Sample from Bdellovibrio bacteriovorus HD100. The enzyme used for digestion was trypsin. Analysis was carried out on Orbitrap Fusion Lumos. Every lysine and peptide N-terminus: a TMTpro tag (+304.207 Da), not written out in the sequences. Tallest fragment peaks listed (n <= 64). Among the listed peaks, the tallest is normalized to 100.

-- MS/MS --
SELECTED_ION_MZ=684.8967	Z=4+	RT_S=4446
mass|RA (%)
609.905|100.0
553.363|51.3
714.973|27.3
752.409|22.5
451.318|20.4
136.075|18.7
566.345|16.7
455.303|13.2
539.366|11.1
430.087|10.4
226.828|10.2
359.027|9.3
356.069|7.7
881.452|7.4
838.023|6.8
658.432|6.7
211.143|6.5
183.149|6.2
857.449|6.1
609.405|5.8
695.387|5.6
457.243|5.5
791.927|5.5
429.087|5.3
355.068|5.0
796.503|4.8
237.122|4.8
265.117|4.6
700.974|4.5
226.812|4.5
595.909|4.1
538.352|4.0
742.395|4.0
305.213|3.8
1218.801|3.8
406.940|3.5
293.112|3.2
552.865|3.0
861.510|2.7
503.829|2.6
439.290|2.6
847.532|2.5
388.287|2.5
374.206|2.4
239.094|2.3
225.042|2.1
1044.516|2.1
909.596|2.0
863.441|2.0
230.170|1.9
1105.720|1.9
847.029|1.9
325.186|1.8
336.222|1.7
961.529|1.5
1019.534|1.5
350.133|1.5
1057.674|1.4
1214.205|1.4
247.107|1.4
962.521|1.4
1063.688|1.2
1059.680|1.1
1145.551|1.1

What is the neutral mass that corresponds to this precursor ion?
Neutral mass: 2735.558 Da; formula: (m/z − 1.00728) × 4.

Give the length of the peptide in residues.
16 residues long.

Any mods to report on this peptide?
No, nothing to report.

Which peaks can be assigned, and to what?
* 451.32 = y_1 +K
* 566.35 = y_2 +D
* 695.39 = y_3 +E
* 752.41 = y_4 +G
* 881.45 = y_5 +E
* 1044.52 = y_6 +Y
* 1145.55 = y_7 +T
* 909.60 = b_3 +TKA
* 455.30 = b_3++
* 503.83 = b_4++ +P
* 1105.72 = b_5 +V
* 553.36 = b_5++
* 1218.80 = b_6 +L
* 609.91 = b_6++
* 658.43 = b_7++ +P
* 714.97 = b_8++ +I
* 796.50 = b_9++ +Y
* 847.03 = b_10++ +T
* 863.44 = y_5-H2O
* 857.45 = y_12-NH3++
* 838.02 = b_10-H2O++
* 183.15 = internal-LP-CO
* 211.14 = internal-LP
* 237.12 = internal-YT-CO
* 247.11 = internal-YT-H2O
* 265.12 = internal-YT
* 293.11 = internal-YE
* 350.13 = internal-YEG
* 374.21 = internal-PIY
* 136.08 = imm(Y)
* 305.21 = tag ion
* 847.53 = b_10++ isotope

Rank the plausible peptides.
TKAPVLPIYTYEGEDK
Estimated confidence: 99%
Not ruled out: none

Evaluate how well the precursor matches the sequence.
By calculation the m/z is 684.8965, which means an error of +0.4 ppm.

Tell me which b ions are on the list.
b3, b4, b5, b6, b7, b8, b9 and b10.

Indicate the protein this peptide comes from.
Lipid A biosynthesis lauroyl acyltransferase (msbB, Q6MMX3), residues 222 to 237.